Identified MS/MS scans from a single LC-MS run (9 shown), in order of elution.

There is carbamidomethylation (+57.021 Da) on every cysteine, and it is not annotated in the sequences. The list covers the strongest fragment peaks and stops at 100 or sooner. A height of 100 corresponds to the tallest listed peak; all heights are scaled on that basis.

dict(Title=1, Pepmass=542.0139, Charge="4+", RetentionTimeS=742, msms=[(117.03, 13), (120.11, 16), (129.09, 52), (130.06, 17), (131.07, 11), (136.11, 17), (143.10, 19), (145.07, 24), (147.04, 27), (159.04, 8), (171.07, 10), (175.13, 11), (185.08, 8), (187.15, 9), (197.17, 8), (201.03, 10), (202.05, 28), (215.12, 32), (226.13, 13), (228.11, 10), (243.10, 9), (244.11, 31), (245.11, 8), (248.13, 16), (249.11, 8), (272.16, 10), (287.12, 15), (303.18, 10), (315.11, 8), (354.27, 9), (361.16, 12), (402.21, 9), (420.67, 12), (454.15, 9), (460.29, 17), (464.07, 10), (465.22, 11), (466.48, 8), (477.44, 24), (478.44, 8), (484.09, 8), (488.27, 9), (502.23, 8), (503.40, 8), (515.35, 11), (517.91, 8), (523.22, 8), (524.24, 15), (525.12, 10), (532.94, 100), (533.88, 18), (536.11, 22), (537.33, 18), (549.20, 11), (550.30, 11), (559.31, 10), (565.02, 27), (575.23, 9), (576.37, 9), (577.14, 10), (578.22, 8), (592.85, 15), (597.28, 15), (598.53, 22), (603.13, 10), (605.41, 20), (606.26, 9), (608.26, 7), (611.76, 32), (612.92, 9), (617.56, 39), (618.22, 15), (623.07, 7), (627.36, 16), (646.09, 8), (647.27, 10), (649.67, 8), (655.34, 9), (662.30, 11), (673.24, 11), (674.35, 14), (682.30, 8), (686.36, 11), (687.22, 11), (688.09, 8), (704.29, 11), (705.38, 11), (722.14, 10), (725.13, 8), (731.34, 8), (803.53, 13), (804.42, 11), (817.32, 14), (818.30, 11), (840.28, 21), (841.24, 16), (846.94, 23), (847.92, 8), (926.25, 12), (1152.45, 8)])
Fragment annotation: 117.03 a2; 120.11 immonium F; 129.09 y1-18; 145.07 b2; 147.04 y1; 185.08 b3-17; 202.05 b3; 226.13 y2-18; 244.11 y2; 287.12 a4; 315.11 b4; 488.27 y4; 575.23 y5; 611.76 y19-18^3; 617.56 y19^3; 627.36 y12^2; 704.29 b9; 731.34 y14^2; 803.53 y16^2; 817.32 y8; 846.94 y17^2; 1152.45 y11
Assignment: SGGLGTSGSAHTPTHGNASPFPK
Reliability: secure, 99%
Calculated monoisotopic mass: 2164.0297 Da; Organism: Drosophila melanogaster; Order not fixed by the main ion series: S1-G2, G5-T6, G8-S9, A10-H11, P13-H15, G16-A18, P20-F21

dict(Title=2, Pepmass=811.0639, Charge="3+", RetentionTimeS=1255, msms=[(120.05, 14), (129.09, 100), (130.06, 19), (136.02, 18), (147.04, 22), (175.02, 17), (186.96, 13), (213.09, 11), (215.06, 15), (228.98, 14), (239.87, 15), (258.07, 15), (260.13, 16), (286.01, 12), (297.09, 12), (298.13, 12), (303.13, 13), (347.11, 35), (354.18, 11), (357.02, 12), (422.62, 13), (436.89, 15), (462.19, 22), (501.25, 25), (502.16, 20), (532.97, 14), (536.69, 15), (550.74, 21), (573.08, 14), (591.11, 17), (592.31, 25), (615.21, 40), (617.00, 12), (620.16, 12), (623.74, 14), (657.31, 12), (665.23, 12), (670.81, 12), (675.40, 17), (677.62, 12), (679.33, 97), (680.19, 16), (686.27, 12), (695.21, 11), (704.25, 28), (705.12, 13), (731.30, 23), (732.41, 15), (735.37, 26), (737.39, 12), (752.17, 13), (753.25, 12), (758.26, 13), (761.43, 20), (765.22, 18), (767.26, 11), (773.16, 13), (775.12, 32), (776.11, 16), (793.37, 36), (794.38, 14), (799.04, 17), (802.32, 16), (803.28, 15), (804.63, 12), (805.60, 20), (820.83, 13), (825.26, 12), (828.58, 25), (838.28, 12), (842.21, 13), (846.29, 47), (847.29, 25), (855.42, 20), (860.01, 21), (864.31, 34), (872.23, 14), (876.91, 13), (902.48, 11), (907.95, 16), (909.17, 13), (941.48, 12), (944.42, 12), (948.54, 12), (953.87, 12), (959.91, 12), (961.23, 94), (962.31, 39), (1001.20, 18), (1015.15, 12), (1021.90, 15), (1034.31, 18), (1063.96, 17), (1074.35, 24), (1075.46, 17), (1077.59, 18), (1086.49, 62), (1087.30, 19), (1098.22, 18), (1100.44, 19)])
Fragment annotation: 129.09 y1-18; 147.04 y1; 260.13 b2; 347.11 y3; 462.19 y4; 501.25 b8^2; 550.74 b9^2; 591.11 y5; 615.21 b10^2; 679.33 b11^2; 704.25 y6; 705.12 y6 13C; 773.16 b6; 775.12 y7; 776.11 y7 13C; 793.37 b13^2; 846.29 y8; 847.29 y8 13C; 864.31 b15^2; 872.23 b7; 907.95 y16^2; 961.23 y9; 962.31 y9 13C; 1021.90 y18^2; 1074.35 y10; 1075.46 y10 13C; 1086.49 y19^2; 1100.44 b9
Assignment: MKENNRVEVEQLDAAIEDAEK
Reliability: secure, 99%
Calculated monoisotopic mass: 2430.1697 Da; Organism: Drosophila melanogaster; Order not fixed by the main ion series: M1-K2, A19-E20

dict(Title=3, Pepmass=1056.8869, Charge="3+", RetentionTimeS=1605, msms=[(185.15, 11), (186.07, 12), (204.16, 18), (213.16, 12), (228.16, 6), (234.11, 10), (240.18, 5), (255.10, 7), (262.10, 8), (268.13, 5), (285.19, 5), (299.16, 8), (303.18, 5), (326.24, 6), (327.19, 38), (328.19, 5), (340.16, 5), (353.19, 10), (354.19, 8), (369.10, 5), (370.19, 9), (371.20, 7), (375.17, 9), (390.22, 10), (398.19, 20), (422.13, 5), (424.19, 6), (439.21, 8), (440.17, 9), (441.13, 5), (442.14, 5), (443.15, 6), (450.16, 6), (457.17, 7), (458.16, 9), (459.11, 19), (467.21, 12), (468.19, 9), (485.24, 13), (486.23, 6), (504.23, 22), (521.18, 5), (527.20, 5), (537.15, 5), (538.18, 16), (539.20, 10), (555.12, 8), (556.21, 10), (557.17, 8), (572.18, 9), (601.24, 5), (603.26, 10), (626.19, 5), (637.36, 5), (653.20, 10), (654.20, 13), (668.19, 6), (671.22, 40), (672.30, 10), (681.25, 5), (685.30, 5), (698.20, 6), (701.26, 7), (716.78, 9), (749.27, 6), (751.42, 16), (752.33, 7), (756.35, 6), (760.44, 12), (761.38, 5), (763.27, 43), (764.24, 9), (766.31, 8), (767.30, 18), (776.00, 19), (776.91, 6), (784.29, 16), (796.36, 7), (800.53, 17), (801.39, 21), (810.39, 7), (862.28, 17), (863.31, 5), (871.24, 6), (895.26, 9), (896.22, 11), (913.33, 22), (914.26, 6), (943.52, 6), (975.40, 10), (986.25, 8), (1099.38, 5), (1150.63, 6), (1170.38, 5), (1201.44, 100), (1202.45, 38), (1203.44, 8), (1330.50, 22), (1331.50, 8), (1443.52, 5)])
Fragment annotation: 186.07 y3^2; 234.11 y2; 262.10 b2; 353.19 y3-18; 375.17 b3; 458.16 b4-18; 716.78 b14^2; 751.42 b15-18^2; 760.44 b15^2; 776.00 y15^2; 943.52 b19^2
Assignment: NFLTVASHPGLHSASVPGILALDINSADHSK
Reliability: secure, 98%
Calculated monoisotopic mass: 3167.6364 Da; Organism: Drosophila melanogaster; Order not fixed by the main ion series: N1-F2, T4-A14, P17-I19, L20-D28, S30-K31

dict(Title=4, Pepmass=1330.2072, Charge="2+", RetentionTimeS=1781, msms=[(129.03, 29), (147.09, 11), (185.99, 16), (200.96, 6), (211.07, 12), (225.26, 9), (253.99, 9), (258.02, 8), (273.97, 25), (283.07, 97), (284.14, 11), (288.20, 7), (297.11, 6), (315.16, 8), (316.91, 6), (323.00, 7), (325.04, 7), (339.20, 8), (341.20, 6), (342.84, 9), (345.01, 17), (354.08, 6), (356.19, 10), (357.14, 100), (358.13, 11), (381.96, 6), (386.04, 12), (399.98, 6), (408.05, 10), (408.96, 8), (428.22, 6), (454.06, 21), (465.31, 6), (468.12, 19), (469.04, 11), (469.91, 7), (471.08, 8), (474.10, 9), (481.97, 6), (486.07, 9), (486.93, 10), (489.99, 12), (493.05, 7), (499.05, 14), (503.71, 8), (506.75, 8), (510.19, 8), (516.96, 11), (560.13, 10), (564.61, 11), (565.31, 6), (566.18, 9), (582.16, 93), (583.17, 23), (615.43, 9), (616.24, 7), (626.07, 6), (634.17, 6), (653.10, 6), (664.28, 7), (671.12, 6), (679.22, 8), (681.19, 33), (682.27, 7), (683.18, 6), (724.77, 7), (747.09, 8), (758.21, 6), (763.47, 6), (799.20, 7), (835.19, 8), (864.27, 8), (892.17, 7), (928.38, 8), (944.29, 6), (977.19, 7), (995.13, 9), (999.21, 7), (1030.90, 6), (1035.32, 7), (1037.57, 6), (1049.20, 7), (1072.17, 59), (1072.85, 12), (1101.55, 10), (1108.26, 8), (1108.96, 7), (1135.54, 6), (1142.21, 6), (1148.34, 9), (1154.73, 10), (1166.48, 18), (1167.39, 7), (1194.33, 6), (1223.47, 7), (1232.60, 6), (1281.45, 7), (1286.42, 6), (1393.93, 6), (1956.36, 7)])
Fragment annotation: 129.03 y1-18; 147.09 y1; 273.97 b2; 316.91 a3; 339.20 y3-18; 345.01 b3; 357.14 y3; 358.13 y3 13C; 468.12 y4-17; 499.05 b5-18; 516.96 b5; 582.16 y5; 583.17 y5 13C; 653.10 b7-18; 664.28 y6-17; 671.12 b7; 681.19 y6; 682.27 y6 13C; 799.20 b8; 995.13 y17^2; 1072.17 y19^2; 1166.48 y10; 1167.39 y10 13C
Assignment: LCATAPGKPLWAINPSWDVPQPLK
Reliability: probable, 90%
Calculated monoisotopic mass: 2658.3992 Da; Organism: Drosophila melanogaster; Order not fixed by the main ion series: L1-C2, T4-A5, P6-G7, P9-N14, P15-D18, P20-Q21, P22-L23

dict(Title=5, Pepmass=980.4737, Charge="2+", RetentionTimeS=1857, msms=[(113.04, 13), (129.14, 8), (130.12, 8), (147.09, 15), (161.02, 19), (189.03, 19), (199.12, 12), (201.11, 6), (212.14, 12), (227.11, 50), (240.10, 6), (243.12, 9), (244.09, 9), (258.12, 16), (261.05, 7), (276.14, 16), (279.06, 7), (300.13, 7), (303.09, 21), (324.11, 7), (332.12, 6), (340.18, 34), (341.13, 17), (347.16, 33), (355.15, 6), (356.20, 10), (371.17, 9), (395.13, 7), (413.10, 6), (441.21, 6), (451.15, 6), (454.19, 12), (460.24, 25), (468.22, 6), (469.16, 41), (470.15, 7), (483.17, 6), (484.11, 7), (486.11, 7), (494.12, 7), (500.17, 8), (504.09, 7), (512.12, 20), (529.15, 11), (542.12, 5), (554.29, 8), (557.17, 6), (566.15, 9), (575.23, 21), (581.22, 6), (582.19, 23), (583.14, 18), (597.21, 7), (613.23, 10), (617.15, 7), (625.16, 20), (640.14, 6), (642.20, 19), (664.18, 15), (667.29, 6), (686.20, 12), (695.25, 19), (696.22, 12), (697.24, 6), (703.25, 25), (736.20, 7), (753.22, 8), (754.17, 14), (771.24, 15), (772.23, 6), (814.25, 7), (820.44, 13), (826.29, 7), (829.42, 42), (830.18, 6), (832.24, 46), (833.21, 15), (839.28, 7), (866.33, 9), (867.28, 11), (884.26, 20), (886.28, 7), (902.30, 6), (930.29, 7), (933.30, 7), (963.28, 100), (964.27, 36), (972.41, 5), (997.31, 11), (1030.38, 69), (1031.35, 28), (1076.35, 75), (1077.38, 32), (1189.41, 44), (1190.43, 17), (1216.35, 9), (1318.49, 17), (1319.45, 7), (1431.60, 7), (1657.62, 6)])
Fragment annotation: 129.14 y1-18; 147.09 y1; 161.02 a2; 189.03 b2; 258.12 y2-18; 276.14 y2; 303.09 b3; 347.16 y3; 460.24 y4; 512.12 b5-17; 529.15 b5; 557.17 y5-18; 575.23 y5; 625.16 b6-17; 642.20 b6; 686.20 y6-17; 703.25 y6; 753.22 b7-18; 754.17 b7-17; 771.24 b7; 772.23 b7 13C; 814.25 y7-18; 820.44 y14-18^2; 829.42 y14^2; 832.24 y7; 833.21 y7 13C; 866.33 b8-18; 867.28 b8-17; 884.26 b8; 886.28 y15^2; 963.28 y8; 964.27 y8 13C; 997.31 b9; 1076.35 y9; 1077.38 y9 13C; 1189.41 y10; 1190.43 y10 13C; 1318.49 y11; 1319.45 y11 13C; 1431.60 y12; 1657.62 y14
Assignment: GMNPELELLMEQDLAEK
Reliability: secure, 99%
Calculated monoisotopic mass: 1958.9329 Da; Organism: Drosophila melanogaster; Order not fixed by the main ion series: G1-M2, P4-E5

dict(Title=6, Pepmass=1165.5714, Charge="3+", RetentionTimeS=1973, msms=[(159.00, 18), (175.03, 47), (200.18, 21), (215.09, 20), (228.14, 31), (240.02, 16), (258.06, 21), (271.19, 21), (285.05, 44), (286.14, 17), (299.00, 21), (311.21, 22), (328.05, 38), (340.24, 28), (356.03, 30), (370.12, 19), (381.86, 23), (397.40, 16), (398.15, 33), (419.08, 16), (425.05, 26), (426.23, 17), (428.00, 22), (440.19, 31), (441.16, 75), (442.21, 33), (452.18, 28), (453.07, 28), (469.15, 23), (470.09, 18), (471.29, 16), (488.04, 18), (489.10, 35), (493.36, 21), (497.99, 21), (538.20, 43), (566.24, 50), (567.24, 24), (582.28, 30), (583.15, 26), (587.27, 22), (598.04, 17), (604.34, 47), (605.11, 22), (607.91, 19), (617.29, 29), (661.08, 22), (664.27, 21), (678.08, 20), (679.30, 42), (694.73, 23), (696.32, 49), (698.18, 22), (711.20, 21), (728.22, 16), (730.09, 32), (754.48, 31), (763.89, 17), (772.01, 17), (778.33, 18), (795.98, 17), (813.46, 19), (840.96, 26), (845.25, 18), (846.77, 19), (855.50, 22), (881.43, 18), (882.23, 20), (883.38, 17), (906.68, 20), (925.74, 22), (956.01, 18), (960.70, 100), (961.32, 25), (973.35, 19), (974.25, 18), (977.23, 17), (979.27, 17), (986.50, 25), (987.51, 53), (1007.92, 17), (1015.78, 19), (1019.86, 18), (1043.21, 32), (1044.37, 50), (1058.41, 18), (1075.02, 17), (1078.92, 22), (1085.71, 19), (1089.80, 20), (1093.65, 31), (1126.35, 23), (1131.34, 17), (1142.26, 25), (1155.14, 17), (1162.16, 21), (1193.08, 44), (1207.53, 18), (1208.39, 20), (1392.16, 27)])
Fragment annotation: 159.00 immonium W; 175.03 y1; 299.00 b4; 356.03 b5; 469.15 b6; 489.10 y4; 566.24 b7-17; 567.24 b7-17 13C; 604.34 y10^2; 617.29 y5; 679.30 b8-17; 696.32 b8; 730.09 y6; 754.48 y12^2; 845.25 y7; 855.50 y14^2; 973.35 y8; 986.50 y16^2; 1043.21 y17^2; 1207.53 y10
Assignment: AGGLGLNLQTADTVVIFDSDWNPHQDLQAQDR
Reliability: secure, 99%
Calculated monoisotopic mass: 3493.6862 Da; Organism: Drosophila melanogaster; Order not fixed by the main ion series: A1-L4, N7-L8, Q9-V15, F17-D18, S19-D20, W21-N22, P23-H24, A29-D31

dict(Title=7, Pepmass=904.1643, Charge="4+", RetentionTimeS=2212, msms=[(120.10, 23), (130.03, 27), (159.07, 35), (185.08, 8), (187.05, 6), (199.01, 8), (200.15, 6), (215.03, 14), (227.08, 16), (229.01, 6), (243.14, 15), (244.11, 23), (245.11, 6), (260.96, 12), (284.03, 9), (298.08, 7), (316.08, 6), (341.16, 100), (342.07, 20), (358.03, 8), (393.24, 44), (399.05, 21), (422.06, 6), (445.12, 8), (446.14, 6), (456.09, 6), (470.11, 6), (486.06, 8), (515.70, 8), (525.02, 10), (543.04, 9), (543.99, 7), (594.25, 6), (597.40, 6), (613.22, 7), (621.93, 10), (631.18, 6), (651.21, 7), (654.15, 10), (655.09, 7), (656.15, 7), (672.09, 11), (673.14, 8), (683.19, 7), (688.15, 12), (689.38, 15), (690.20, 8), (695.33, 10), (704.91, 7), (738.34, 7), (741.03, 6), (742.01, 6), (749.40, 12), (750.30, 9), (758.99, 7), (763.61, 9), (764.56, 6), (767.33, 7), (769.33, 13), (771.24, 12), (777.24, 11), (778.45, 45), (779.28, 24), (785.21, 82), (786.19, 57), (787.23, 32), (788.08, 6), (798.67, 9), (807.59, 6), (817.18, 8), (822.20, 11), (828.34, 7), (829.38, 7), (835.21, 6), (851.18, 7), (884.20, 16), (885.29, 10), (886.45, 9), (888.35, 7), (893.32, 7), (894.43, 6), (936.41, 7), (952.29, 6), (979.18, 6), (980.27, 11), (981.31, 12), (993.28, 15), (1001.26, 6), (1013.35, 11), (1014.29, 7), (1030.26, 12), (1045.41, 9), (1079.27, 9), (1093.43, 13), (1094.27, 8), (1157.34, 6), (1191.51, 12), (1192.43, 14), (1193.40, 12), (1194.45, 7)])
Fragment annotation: 120.10 immonium F; 130.03 y1-17; 159.07 immonium W; 215.03 a2 or b4^2; 243.14 b2; 244.11 y2; 341.16 y3; 358.03 b3; 393.24 y7^2; 470.11 y4; 688.15 y6; 767.33 y7-18; 778.45 y15^2; 785.21 y7; 822.20 y16^2; 884.20 y8; 885.29 y8 13C; 893.32 b16^2; 980.27 b9; 1013.35 y9; 1014.29 y9 13C; 1030.26 b18^2; 1045.41 y19^2; 1093.43 b10; 1094.27 b10 13C; 1157.34 y11; 1192.43 b11; 1193.40 b11 13C
Assignment: IEDADVTHVLVEGFMEWSPEGDGSEVPSMEPPK
Reliability: secure, 99%
Calculated monoisotopic mass: 3612.6276 Da; Organism: Drosophila melanogaster; Order not fixed by the main ion series: I1-E2, A4-V9, E12-F14, M15-E16, P19-D22, G23-S24, S28-M29, P32-K33

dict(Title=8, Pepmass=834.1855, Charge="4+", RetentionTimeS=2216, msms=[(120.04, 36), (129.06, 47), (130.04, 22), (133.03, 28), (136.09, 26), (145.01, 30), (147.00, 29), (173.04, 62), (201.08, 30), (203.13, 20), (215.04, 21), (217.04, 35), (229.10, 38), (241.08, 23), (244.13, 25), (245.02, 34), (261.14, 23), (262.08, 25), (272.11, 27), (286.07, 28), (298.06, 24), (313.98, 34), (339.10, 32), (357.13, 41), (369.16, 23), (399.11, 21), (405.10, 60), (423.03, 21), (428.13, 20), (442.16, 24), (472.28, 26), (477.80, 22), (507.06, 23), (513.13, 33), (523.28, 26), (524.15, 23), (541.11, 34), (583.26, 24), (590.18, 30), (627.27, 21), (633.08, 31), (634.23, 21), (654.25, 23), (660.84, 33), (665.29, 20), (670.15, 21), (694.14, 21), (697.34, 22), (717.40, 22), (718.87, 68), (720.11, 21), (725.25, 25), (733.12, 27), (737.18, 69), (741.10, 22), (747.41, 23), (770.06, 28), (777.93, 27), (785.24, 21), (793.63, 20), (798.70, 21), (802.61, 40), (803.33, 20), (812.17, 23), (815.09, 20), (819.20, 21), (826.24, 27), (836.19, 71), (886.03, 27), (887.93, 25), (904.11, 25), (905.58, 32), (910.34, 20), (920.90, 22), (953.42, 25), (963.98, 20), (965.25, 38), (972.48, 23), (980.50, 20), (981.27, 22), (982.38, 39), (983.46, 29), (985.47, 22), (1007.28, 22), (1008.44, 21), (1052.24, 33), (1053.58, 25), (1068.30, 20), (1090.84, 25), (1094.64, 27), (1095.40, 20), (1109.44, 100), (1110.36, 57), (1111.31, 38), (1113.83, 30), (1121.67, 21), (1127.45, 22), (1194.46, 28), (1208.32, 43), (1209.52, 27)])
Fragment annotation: 120.04 immonium F; 129.06 y1-18; 147.00 y1; 173.04 b2; 286.07 b3; 357.13 b4; 369.16 y6^2; 541.11 b6; 590.18 y5; 654.25 b7; 718.87 y13^2; 725.25 b8; 737.18 y6; 747.41 b15^2; 819.20 y7-17; 836.19 y7; 920.90 y16^2; 965.25 y8; 982.38 b10; 983.46 b10 13C; 1052.24 y9; 1109.44 y10; 1110.36 y10 13C; 1208.32 y11
Assignment: TAIALAIAQELGNKVPFCPMVGSEVFSNEIK
Reliability: secure, 99%
Calculated monoisotopic mass: 3332.7149 Da; Organism: Drosophila melanogaster; Order not fixed by the main ion series: T1-A2, L5-A6, Q9-E10, L11-V15, P16-C18, P19-M20, S27-I30

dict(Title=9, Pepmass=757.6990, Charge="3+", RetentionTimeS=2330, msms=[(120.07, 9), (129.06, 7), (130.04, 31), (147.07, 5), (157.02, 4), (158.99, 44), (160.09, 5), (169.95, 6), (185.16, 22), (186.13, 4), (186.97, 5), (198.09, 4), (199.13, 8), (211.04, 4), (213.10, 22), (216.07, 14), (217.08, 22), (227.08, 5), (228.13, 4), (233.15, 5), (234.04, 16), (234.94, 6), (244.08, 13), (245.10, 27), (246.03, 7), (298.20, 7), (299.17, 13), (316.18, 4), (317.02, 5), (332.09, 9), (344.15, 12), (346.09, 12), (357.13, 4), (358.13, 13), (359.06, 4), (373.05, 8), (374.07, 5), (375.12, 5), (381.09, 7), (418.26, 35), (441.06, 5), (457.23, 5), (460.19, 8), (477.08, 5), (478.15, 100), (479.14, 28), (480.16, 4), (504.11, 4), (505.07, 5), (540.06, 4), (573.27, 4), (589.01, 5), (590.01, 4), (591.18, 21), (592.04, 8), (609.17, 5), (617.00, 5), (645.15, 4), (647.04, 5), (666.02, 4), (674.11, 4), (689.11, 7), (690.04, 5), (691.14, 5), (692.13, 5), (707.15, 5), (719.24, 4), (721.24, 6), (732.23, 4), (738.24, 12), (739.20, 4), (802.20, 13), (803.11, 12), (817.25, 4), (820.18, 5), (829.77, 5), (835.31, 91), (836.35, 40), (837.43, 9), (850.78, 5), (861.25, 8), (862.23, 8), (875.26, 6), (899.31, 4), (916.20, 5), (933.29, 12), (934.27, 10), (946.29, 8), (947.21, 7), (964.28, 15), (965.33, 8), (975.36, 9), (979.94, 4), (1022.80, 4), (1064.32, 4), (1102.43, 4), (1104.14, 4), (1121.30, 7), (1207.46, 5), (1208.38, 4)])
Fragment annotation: 120.07 immonium F; 130.04 y1-17; 147.07 y1; 158.99 immonium W; 213.10 b2; 216.07 y2-18; 217.08 y2-17; 234.04 y2; 344.15 b3; 381.09 y3; 418.26 y7^2; 457.23 b4; 460.19 y4-18; 478.15 y4; 479.14 y4 13C; 591.18 y5; 592.04 y5 13C; 674.11 b6; 721.24 y6-17; 738.24 y6; 739.20 y6 13C; 802.20 b7; 835.31 y7; 836.35 y7 13C; 933.29 b8; 964.28 y8 or y16^2; 1064.32 b9; 1121.30 b10; 1207.46 y10; 1208.38 y10 13C
Assignment: VLMICGQMMGWEPFLPFSK
Reliability: secure, 99%
Calculated monoisotopic mass: 2270.0760 Da; Organism: Drosophila melanogaster; Order not fixed by the main ion series: V1-L2, C5-G6, W11-E12

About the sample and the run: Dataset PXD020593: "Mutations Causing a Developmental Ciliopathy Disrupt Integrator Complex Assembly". Species listed for the study: Drosophila melanogaster and Homo sapiens. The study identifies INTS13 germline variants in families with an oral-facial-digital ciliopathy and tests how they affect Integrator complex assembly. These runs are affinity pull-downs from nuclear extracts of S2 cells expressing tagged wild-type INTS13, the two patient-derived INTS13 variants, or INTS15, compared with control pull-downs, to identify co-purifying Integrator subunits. Nuclear extracts, anti-FLAG agarose immunoprecipitation, S-Trap digestion with trypsin; nanoLC-MS/MS on C18 PepMap column, Orbitrap Fusion, positive mode top-speed DDA with ion-trap CID MS/MS, label free. Enzymatic digestion was performed using trypsin. Acquisition instrument: Orbitrap Fusion. Fragment masses are of low resolution, good to about 0.5 m/z.